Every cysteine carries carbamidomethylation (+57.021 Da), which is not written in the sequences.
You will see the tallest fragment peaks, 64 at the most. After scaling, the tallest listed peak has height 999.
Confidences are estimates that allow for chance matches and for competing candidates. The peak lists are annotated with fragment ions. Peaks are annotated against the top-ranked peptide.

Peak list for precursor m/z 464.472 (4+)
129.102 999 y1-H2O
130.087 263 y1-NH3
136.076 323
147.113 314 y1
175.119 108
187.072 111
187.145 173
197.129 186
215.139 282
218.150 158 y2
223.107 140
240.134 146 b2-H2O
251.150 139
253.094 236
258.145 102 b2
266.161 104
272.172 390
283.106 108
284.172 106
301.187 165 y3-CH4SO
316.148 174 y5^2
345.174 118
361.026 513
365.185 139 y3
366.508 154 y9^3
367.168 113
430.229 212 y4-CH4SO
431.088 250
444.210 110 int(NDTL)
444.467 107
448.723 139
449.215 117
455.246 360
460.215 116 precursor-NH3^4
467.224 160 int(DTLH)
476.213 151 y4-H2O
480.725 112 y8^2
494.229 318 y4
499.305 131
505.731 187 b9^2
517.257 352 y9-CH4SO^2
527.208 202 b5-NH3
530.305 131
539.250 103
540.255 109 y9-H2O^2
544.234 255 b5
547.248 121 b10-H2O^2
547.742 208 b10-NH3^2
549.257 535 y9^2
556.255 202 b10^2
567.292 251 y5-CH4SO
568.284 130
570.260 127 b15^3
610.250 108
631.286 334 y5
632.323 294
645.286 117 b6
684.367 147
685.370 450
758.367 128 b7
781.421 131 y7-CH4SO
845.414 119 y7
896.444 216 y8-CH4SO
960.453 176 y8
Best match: KEGNDTLHDTIHEM[+15.9949]AK
Confidence: high, 99%
Mods: oxidation on M14; Stretches of unproven order: K1-E2, G3-D5

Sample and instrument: The sample analysed here came from Segatella baroniae B14. Protein extraction, SDS-PAGE, in-gel tryptic digest, STAGE tips; nano-LC (C18, 110 min gradient) on Q Exactive HF-X, label-free quantification with MaxQuant. Sample details: strain: B14; material: cells; medium: M2-B. Proteins were subjected to digestion with trypsin. Peptide fragmentation: HCD.